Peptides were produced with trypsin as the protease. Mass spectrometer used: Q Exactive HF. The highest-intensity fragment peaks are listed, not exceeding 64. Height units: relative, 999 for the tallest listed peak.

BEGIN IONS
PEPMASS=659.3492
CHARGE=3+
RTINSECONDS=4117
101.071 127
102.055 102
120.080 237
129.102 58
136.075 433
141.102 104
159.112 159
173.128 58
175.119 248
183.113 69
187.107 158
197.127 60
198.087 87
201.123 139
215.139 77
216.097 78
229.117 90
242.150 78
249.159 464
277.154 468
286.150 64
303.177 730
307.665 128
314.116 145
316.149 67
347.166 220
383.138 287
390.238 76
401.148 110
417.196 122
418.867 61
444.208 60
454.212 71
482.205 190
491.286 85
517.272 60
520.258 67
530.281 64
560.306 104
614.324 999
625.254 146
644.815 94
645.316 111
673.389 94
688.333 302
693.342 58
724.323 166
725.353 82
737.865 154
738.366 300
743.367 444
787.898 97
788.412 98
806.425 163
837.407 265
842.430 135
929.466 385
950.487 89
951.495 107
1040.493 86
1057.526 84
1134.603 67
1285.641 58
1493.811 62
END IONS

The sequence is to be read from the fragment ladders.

The precursor, m/z 659.3492 with charge state 3+, has neutral mass 1975.026 Da.

Reading the y ions from the C-terminus, with water plus a proton (19.018) as the start:
y1 175.119: +156.101 = R
y2 303.177: +128.058 = Q
y4 517.272: +214.095 = perhaps D + V (order unknown)
y5 614.324: +97.052 = P
y6 743.367: +129.043 = E
y7 842.430: +99.063 = V
y8 929.466: +87.036 = S
y9 1057.526: +128.060 = Q
y11 1285.641: +228.115 = perhaps D + L/I, or E + V (order unknown)
From the last y ion up to MH+: 690.39 = a gap, left open

The b ions, taken from the N-terminus, build up from a proton (1.007):
b2 277.154: +276.147 = perhaps L/I + Y (order unknown)
b3 390.238: +113.084 = L/I
b4 491.286: +101.048 = T
b ion 806.425: +315.139 = perhaps E + W (order unknown)
b ion 1134.603: +328.178 = a gap, left open

Given the precursor mass, the b ion at 491.286 and the y ion at 1285.641 break bonds that are 200.11 apart: perhaps L/I + S, or T + V (order unknown)
Given the precursor mass, the b ion at 806.425 and the y ion at 1285.641 break bonds that are 115.03 apart: D
Given the precursor mass, the b ion at 806.425 and the y ion at 1057.526 break bonds that are 113.09 apart: L/I

The steps fix {276.147}LT{200.11}DLQSVEP{214.095}QR, where a mass stands for residues that they leave open. L is written for L/I.

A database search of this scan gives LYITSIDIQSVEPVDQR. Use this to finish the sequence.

LY weighs 276.147, for the gap of 276.147.
SI weighs 200.116, for the gap of 200.11.
VD weighs 214.095, for the gap of 214.095.
Whole peptide: calculated 1975.026 Da, measured 1975.026.

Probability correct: 0.99
Marked peaks:
mz,ion
175.119,y(1)
303.177,y(2)
517.272,y(4)
614.324,y(5)
307.665,y(5)^2
743.367,y(6)
842.430,y(7)
929.466,y(8)
1057.526,y(9)
1285.641,y(11)
277.154,b(2)
390.238,b(3)
491.286,b(4)
806.425,b(7)
1134.603,b(10)
286.150,y(2)-NH3
725.353,y(6)-H2O
1040.493,y(9)-NH3
520.258,y(9)-H2O^2
560.306,b(5)-H2O
673.389,b(6)-H2O
788.412,b(7)-H2O
249.159,a(2)
159.112,int. SV-CO
173.128,int. SI-CO
183.113,int. SI-H2O
187.107,int. SV
197.127,int. PV
198.087,int. QS-H2O
201.123,int. SI
215.139,int. IT
216.097,int. QS
229.117,int. ID
242.150,int. IQ
316.149,int. SID
417.196,int. TSID
444.208,int. DIQS
101.071,immonium Q
102.055,immonium E
136.075,immonium Y